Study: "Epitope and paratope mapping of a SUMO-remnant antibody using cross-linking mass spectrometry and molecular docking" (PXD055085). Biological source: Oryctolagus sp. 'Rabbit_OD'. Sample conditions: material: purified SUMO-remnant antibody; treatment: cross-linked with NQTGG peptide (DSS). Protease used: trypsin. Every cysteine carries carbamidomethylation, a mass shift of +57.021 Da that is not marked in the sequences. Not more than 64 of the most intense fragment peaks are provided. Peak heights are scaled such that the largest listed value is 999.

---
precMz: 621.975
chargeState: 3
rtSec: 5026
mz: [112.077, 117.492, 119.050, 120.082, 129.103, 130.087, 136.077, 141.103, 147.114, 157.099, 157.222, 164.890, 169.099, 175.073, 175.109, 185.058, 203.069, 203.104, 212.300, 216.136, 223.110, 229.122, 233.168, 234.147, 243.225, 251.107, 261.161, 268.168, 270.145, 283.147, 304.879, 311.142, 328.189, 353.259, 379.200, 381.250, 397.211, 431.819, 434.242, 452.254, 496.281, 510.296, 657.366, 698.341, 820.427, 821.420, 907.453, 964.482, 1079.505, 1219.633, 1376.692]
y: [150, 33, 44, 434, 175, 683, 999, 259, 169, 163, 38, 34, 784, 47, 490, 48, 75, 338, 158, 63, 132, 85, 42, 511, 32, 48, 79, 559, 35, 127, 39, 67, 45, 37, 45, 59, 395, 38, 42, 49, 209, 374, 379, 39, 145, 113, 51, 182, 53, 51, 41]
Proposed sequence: TTPAVLDSDGSYFLYSK (prob. 99%)
PTMs: none
Cleavages seen: 10 of 16
From protein: Immunoglobulin heavy constant mu (IGHM, G1THZ6)
Protein positions: 283-299
Fragment ions: 136.08 Y immonium; 169.10 int PA; 130.09 y1-NH3; 268.17 int PAV; 234.15 y2; 175.11 a2; 120.08 F immonium; 397.21 y3; 657.37 y5; 510.30 y4; 203.10 b2; 141.10 int PA-CO; 496.28 int PAVLD; 964.48 y8; 129.10 y1-H2O; 147.11 y1; 820.43 y6; 223.11 int SY-CO; 283.15 int YF-CO; 229.12 int LD; 261.16 int FL; 203.07 int DS; 311.14 int YF; 216.14 y2-H2O; 381.25 int PAVL; 1079.51 y9; 907.45 y7; 452.25 b5-H2O; 185.06 int DS-H2O; 251.11 int SY; 175.07 int DS-CO; 379.20 y3-H2O; 328.19 int VLD; 233.17 int FL-CO; 270.15 int TPA